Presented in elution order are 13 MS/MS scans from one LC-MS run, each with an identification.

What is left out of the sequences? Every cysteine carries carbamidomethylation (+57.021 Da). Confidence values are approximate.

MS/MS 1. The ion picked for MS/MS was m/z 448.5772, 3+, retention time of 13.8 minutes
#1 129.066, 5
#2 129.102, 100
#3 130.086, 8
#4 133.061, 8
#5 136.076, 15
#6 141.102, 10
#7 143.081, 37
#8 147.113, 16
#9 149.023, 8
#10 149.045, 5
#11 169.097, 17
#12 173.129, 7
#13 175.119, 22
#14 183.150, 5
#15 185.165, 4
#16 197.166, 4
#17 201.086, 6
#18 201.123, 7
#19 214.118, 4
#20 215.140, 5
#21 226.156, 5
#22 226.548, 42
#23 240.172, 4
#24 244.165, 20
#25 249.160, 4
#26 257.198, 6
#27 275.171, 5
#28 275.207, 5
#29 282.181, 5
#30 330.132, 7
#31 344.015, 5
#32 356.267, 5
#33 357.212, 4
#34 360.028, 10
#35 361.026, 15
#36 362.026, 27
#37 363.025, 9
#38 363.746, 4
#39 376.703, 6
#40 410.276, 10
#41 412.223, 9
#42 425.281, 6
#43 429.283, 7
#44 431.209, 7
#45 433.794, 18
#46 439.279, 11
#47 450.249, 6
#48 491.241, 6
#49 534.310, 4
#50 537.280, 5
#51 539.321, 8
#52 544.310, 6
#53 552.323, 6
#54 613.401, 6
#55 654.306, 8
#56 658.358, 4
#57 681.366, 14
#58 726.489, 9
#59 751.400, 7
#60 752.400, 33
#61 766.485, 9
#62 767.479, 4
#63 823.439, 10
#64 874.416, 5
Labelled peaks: 129.102 y1-H2O | 244.165 y2 | 147.113 y1 | 130.086 y1-NH3 | 539.321 b5-H2O | 429.283 y4 | 544.310 y5 | 874.416 y8 | 226.156 y2-H2O | 357.212 b3 | 658.358 y6
Match: KVEISENDGKPK, probability 0.90
Intensity explained: 26%
Bond coverage: 7 of 11

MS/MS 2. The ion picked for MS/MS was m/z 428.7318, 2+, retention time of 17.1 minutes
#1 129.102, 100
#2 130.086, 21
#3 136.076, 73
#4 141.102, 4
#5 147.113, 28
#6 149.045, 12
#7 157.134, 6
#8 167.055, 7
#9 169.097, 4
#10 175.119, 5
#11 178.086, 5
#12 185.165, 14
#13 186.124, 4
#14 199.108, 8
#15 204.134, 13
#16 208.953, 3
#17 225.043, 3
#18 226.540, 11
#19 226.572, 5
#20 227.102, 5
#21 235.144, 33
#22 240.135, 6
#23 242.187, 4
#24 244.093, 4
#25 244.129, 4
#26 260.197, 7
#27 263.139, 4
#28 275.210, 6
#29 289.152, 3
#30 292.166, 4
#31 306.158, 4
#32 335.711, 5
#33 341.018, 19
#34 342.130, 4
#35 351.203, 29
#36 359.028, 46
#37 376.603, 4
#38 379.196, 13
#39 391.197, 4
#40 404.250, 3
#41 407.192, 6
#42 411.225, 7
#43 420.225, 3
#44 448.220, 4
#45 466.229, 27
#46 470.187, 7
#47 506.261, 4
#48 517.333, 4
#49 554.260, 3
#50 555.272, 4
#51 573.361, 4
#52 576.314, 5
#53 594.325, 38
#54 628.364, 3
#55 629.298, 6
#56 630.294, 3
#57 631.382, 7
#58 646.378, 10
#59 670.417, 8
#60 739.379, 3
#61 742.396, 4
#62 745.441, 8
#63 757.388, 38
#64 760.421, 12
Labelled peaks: 129.102 y1-H2O | 136.076 imm Y | 757.388 y6 | 594.325 y5 | 235.144 a2 | 351.203 y3 | 147.113 y1 | 466.229 y4 | 130.086 y1-NH3 | 204.134 y2 | 379.196 y6++ | 407.192 int YKD | 576.314 y5-H2O | 186.124 y2-H2O | 506.261 b4 | 391.197 int KDF | 263.139 b2 | 244.129 int KD | 448.220 y4-H2O | 292.166 int YK | 289.152 y5-NH3++ | 554.260 int YKDF | 739.379 y6-H2O
Match: VYKDFGK, probability 0.99
Intensity explained: 61%
Bond coverage: 6 of 6

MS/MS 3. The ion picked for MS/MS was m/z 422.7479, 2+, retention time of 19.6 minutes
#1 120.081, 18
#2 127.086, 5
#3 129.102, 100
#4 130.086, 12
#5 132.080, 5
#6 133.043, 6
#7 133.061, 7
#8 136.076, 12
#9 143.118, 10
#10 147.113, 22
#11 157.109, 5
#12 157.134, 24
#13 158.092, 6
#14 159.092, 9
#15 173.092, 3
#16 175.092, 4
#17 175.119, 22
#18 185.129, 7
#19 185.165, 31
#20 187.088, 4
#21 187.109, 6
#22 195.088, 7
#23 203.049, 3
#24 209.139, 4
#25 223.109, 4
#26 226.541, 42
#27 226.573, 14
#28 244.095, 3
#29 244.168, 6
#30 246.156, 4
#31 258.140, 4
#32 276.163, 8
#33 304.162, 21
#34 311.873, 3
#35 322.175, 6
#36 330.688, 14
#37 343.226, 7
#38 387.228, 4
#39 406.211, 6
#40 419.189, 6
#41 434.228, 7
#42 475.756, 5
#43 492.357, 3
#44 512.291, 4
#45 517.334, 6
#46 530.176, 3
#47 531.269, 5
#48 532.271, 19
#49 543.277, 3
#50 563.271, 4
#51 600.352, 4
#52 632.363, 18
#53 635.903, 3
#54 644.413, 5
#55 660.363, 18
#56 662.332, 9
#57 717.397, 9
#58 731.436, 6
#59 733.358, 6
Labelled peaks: 157.134 a2 | 175.119 y1 | 304.162 y2 | 532.271 y4 | 660.363 y5 | 330.688 y5++ | 185.129 b2 | 419.189 y3 | 158.092 y1-NH3 | 322.175 y5-NH3++ | 157.109 y1-H2O | 387.228 y6++
Match: ALKLDER, probability 0.98
Intensity explained: 25%
Bond coverage: 6 of 6

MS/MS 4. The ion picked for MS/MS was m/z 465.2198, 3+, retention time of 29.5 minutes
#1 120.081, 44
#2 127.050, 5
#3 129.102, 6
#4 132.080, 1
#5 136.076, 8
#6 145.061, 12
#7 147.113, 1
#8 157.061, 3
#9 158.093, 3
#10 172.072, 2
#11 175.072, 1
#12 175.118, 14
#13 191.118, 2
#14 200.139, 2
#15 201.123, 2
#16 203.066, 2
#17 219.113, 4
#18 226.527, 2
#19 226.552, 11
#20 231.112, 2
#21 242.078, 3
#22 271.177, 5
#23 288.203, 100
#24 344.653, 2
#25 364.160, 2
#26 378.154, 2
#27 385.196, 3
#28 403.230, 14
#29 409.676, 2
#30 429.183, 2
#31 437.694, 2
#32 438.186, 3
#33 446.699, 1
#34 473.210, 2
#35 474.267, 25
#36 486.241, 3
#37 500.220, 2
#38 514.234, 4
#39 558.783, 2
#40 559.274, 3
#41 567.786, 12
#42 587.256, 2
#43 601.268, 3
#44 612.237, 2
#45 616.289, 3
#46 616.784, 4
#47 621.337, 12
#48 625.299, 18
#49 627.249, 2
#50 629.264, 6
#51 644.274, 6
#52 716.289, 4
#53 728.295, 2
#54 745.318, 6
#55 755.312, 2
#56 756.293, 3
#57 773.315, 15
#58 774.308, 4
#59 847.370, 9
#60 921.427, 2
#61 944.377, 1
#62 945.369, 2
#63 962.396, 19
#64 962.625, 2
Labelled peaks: 288.203 y2 | 120.081 imm F | 474.267 y4 | 625.299 y11++ | 773.315 b8 | 175.118 y1 | 403.230 y3 | 145.061 b2 | 621.337 y5 | 567.786 y10++ | 745.318 a8 | 644.274 b7 | 127.050 b2-H2O | 271.177 y2-NH3 | 616.784 y11-NH3++ | 219.113 int FA | 616.289 y11-H2O++ | 756.293 b8-NH3 | 242.078 b3-H2O | 158.093 y1-NH3 | 559.274 y10-NH3++ | 385.196 int GRGN | 601.268 b12-H2O++ | 203.066 int SD | 473.210 b5 | 378.154 b8-H2O++ | 191.118 int FA-CO | 558.783 y10-H2O++ | 755.312 b8-H2O | 627.249 b7-NH3 | 172.072 int GN | 175.072 int SD-CO
Match: GSDGRGNEFADIR, probability 0.99
Intensity explained: 74%
Bond coverage: 9 of 12

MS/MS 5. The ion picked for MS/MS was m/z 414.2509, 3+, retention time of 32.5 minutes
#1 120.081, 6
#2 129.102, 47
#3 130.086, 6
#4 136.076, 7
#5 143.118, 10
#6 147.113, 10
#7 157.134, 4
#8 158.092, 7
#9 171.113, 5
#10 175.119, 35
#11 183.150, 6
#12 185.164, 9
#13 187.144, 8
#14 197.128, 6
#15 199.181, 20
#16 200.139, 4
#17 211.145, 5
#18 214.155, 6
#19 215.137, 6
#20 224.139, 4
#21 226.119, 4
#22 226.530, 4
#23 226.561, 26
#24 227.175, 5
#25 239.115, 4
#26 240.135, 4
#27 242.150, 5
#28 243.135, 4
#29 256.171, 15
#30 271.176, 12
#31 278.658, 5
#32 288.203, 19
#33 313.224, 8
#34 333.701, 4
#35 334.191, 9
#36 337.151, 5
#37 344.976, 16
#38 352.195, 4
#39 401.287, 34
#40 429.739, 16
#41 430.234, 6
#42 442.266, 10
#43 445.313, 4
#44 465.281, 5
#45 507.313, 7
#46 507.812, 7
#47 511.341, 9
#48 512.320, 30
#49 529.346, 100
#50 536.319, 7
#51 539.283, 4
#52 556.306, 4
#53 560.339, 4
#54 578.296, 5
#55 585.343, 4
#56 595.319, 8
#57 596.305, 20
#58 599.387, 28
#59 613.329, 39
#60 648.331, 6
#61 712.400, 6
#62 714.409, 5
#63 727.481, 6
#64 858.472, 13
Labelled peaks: 529.346 y4 | 613.329 b6 | 175.119 y1 | 401.287 y3 | 512.320 y4-NH3 | 199.181 int II-CO | 596.305 b6-NH3 | 288.203 y2 | 271.176 y2-NH3 | 442.266 b4 | 313.224 b3 | 595.319 b6-H2O | 158.092 y1-NH3 | 215.137 int IE-CO | 214.155 int QI-CO | 712.400 b7 | 242.150 int QI | 227.175 int II | 278.658 b5++ | 556.306 b5 | 243.135 int IE | 200.139 b2 | 539.283 b5-NH3
Match: KAIENGVQIIR, probability 0.99
Intensity explained: 52%
Bond coverage: 9 of 10
Apparently also in the isolation window: HTLLAM(ox)DGIKK [z=3] - 147.113 y1 | 239.115 b2 | 445.313 y4 | 465.281 b4 | 536.319 b5 | 560.339 y5

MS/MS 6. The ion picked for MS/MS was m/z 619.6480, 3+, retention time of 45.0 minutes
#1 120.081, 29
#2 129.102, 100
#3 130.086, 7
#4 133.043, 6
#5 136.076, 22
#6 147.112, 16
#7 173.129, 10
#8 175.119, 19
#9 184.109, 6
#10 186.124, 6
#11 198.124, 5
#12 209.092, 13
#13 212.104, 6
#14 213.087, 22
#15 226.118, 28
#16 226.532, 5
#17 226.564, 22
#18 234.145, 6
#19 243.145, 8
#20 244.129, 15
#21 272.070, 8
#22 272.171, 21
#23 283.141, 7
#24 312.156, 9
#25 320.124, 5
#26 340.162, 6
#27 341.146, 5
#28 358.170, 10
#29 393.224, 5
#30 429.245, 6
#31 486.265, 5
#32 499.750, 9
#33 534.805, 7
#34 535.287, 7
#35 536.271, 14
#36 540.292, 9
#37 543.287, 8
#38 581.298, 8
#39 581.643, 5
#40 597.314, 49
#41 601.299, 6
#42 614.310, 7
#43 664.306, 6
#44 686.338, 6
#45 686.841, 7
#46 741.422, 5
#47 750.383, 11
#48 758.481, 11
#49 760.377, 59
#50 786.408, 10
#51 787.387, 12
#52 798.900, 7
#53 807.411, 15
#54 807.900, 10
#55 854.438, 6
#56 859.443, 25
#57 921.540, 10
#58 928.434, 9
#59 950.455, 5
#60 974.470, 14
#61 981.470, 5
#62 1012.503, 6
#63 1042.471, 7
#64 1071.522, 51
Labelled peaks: 760.377 y6 | 1071.522 y9 | 597.314 y5 | 120.081 imm F | 226.118 b2-H2O | 859.443 y7 | 136.076 imm Y | 213.087 int PD | 175.119 y1 | 244.129 b2 | 807.411 y14++ | 536.271 y9++ | 974.470 y8 | 750.383 y13++ | 358.170 b3 | 786.408 b7 | 499.750 b9++ | 540.292 y4 | 312.156 int PDV | 243.145 int KN | 798.900 y14-NH3++ | 686.841 y12++ isotope | 686.338 y12++ | 429.245 int KDGK | 186.124 int GK | 340.162 b3-H2O | 601.299 b5 | 981.470 b9-NH3 | 393.224 y3 | 486.265 b4 | 341.146 b3-NH3
Match: DKNKDGKPDVYGFAFR, probability 0.99
Intensity explained: 57%
Bond coverage: 12 of 15

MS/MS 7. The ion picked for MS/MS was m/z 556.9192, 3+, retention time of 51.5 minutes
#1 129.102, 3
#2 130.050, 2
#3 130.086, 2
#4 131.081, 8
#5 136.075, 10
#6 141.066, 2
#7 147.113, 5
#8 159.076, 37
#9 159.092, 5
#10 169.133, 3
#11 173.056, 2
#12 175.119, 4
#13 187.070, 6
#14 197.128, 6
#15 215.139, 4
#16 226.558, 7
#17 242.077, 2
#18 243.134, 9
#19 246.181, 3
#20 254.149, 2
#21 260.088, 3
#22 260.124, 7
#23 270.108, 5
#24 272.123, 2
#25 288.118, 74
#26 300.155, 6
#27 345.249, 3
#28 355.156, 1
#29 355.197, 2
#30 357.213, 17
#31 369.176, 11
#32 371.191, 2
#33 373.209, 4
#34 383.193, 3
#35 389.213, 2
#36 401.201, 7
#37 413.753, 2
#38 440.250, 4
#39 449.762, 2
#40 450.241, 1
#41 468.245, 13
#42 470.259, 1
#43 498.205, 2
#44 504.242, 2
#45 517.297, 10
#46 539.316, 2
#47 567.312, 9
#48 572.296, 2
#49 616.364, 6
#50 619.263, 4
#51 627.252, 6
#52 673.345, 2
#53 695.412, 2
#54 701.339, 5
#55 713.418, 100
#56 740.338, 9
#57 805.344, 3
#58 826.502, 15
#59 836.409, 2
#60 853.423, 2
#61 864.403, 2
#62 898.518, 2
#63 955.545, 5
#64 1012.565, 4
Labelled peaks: 136.075 imm Y | 701.339 b6 | 159.092 imm W | 619.263 y5 | 175.119 y1 | 805.344 y6 | 836.409 a7 | 504.242 y4 | 389.213 y3 | 864.403 b7 | 673.345 a6 | 572.296 b5
Match: RMINGEYWDDVDR, probability 0.90
Intensity explained: 9%
Bond coverage: 7 of 12
Apparently also in the isolation window: TGELPVGDVVK [z=2] - 147.113 y1 | 159.076 b2 | 246.181 y2 | 288.118 b3 | 345.249 y3 | 401.201 b4 | 517.297 y5 | 616.364 y6 | 713.418 y7 | 826.502 y8 | 955.545 y9 | 1012.565 y10

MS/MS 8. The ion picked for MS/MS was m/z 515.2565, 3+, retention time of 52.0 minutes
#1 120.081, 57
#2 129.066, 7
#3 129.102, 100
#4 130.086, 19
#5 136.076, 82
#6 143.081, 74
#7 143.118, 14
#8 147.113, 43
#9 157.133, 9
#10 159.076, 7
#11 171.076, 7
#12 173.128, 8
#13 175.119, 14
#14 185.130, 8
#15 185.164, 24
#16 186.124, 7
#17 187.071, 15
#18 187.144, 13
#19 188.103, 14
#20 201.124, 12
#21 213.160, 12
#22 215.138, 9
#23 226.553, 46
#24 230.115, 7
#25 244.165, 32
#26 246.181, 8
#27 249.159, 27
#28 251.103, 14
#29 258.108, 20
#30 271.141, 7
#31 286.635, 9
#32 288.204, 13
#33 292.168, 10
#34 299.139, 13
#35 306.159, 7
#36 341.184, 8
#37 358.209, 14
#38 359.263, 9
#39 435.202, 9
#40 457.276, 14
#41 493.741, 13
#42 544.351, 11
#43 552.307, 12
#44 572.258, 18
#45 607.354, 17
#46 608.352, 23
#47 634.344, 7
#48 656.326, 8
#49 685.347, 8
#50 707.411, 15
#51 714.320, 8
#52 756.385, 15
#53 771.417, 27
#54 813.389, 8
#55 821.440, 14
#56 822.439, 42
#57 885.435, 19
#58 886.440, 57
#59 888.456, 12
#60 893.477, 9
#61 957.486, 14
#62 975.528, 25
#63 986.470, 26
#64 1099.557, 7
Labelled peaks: 986.470 y8 | 885.435 y7 | 572.258 y4 | 756.385 y6 | 175.119 y1 | 188.103 a2 | 493.741 y8++ | 435.202 y3 | 286.635 y4++ | 685.347 y5 | 656.326 y11-NH3++ | 306.159 y2 | 1099.557 y9
Match: NTQTITEALHEMR, probability 0.90
Intensity explained: 13%
Bond coverage: 9 of 12

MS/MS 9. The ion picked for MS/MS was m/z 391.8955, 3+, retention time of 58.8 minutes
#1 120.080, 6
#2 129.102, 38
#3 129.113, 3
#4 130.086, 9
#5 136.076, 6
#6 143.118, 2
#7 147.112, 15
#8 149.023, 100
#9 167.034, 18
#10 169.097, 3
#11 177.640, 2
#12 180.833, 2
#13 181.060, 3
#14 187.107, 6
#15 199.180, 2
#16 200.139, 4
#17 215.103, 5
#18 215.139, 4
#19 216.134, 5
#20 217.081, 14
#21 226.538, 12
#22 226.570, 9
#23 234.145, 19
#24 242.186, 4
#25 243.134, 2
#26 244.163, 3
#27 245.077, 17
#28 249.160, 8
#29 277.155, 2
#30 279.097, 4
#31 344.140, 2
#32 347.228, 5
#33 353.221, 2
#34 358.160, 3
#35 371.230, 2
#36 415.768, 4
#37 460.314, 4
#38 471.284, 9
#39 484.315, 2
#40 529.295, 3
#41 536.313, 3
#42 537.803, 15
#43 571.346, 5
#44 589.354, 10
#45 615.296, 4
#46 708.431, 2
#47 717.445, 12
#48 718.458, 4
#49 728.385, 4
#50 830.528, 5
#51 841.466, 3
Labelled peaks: 129.102 y1-H2O | 234.145 y2 | 147.112 y1 | 537.803 y9++ | 717.445 y6 | 589.354 y5 | 130.086 y1-NH3 | 471.284 y8-H2O++ | 187.107 a2 | 347.228 y3 | 830.528 y7 | 215.103 b2 | 216.134 y2-H2O | 571.346 y5-H2O | 415.768 y7++ | 460.314 y4 | 529.295 y9-NH3++ | 358.160 int DEL | 484.315 int LKEL | 371.230 int ELK | 344.140 b3
Match: VDELKELLSK, probability 0.99
Intensity explained: 42%
Bond coverage: 9 of 9

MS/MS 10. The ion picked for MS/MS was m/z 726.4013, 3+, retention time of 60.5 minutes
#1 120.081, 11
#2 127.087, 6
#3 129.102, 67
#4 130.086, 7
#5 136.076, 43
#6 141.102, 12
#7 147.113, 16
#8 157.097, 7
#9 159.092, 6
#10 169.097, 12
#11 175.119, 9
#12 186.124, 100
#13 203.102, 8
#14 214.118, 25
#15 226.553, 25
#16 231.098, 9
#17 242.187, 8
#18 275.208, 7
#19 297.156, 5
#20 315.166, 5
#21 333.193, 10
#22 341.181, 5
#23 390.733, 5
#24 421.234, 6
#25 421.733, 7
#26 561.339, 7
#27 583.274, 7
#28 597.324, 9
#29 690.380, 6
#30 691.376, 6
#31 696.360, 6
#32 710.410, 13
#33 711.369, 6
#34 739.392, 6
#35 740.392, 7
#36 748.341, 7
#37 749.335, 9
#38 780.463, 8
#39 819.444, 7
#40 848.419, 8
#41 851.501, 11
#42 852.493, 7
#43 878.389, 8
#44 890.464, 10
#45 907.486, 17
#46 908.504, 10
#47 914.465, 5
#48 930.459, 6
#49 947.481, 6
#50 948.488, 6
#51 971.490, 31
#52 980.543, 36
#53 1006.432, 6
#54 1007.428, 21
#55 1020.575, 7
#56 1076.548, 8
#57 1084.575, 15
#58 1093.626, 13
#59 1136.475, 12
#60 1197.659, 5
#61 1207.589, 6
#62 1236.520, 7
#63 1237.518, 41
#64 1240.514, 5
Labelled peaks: 129.102 a2 | 136.076 imm Y | 980.543 b10 | 971.490 y8 | 907.486 y8-CH4SO | 147.113 y1 | 1084.575 y9 | 1093.626 b11 | 851.501 b9 | 890.464 y16++ | 780.463 b8 | 242.187 a3 | 1020.575 y9-CH4SO | 157.097 b2 | 583.274 int PGVEAE | 275.208 y2 | 740.392 b15-H2O++ | 130.086 y1-NH3 | 390.733 b8++ | 914.465 y7 | 1197.659 y10
Match: GVIKPGVEAEIIGM(ox)SYEIKK, probability 0.99
Intensity explained: 40%
Bond coverage: 10 of 19
Apparently also in the isolation window: NVTEEEWNDWK [z=2] - 214.118 b2 | 315.166 b3 | 333.193 y2 | 748.341 y5 | 1006.432 y7 | 1236.520 y9

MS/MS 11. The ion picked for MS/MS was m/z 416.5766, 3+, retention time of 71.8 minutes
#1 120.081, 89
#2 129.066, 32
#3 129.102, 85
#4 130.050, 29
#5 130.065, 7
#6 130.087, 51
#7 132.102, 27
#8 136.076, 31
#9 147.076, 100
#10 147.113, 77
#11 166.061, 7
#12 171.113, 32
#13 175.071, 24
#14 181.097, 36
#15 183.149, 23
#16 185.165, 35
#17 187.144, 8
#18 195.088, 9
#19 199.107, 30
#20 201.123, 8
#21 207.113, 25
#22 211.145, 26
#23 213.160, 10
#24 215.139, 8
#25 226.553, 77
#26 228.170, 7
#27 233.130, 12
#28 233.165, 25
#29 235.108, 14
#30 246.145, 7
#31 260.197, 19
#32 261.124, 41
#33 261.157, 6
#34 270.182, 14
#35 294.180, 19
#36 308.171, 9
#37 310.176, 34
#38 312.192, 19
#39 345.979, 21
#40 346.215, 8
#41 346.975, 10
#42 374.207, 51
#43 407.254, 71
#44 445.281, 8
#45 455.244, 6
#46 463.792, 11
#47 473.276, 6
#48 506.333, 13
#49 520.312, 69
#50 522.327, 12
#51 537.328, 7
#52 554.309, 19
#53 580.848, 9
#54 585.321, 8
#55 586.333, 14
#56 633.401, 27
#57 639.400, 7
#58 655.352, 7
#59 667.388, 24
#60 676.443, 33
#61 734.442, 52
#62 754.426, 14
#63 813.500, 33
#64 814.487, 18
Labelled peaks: 147.076 a2 | 120.081 imm F | 129.102 y1-H2O | 147.113 y1 | 407.254 y7++ | 130.087 y1-NH3 | 676.443 y6 | 813.500 y7 | 175.071 b2 | 260.197 y2 | 270.182 int GIV | 506.333 y4 | 463.792 y8++ | 580.848 y10++ | 308.171 int IHG | 537.328 y9++ | 455.244 int FIHG
Match: SSFIHGIVFLK, probability 0.99
Intensity explained: 39%
Bond coverage: 8 of 10

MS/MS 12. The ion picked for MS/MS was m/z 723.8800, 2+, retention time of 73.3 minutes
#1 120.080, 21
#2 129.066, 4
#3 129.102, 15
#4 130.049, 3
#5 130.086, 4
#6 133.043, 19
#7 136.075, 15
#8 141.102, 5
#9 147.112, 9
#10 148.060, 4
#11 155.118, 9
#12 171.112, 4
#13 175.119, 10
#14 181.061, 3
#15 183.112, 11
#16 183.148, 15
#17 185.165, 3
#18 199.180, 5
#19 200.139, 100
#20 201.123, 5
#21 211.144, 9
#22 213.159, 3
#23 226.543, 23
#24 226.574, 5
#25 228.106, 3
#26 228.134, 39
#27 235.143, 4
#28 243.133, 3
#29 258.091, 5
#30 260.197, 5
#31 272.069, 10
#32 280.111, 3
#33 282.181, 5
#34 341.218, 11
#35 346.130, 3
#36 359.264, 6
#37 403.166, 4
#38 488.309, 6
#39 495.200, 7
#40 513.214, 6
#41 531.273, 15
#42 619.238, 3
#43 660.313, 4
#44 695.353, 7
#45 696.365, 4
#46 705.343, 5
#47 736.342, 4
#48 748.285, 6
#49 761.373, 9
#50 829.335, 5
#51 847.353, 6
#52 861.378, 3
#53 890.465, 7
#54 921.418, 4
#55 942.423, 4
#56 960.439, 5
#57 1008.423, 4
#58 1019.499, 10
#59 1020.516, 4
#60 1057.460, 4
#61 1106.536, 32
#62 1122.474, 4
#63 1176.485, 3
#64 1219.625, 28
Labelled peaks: 200.139 a2 | 228.134 b2 | 1106.536 y9 | 1219.625 y10 | 133.043 imm C(cam) | 129.102 y1-H2O | 183.112 int LS-H2O | 341.218 b3 | 1019.499 y8 | 147.112 y1 | 890.465 y7 | 359.264 y3 | 488.309 y4 | 829.335 b7-NH3 | 201.123 int LS | 260.197 y2 | 130.086 y1-NH3 | 942.423 b8-NH3 | 403.166 int ECL | 213.159 int VI | 243.133 int LE | 185.165 int VI-CO
Match: NILSEECLEVIK, probability 0.99
Intensity explained: 55%
Bond coverage: 8 of 11

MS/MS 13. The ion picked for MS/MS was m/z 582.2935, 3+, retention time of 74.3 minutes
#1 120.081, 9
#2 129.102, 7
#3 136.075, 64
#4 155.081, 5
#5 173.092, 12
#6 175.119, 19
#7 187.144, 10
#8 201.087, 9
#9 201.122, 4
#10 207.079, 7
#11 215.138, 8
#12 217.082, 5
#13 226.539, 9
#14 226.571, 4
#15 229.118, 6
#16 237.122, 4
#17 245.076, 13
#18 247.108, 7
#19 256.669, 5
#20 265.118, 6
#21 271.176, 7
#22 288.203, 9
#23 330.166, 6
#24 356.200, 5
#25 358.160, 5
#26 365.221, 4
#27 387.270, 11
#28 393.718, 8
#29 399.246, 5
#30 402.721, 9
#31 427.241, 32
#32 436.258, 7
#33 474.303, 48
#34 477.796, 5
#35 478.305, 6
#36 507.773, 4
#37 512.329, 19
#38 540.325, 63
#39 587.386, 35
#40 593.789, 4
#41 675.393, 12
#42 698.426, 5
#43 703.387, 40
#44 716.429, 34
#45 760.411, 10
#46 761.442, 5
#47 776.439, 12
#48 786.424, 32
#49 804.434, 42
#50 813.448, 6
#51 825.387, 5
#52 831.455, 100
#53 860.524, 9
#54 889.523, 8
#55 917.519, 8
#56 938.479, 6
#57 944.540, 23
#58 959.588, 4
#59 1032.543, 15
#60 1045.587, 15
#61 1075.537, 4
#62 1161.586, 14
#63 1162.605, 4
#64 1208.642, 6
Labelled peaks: 136.075 imm Y | 175.119 y1 | 173.092 a2 | 201.087 b2 | 938.479 y7 | 825.387 y6 | 1075.537 y8 | 593.789 y9-NH3++
Match: AEELVQHIQDLYMR, probability 0.90
Intensity explained: 13%
Bond coverage: 5 of 13

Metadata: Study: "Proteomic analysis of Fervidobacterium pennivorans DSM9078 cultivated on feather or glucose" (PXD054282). Taxon: Fervidobacterium pennivorans DSM 9078. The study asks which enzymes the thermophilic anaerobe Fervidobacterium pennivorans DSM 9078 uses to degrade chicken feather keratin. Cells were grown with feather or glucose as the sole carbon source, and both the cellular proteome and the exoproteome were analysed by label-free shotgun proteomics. Digest: trypsin. Tandem mass spectra were obtained on Orbitrap Exploris 480.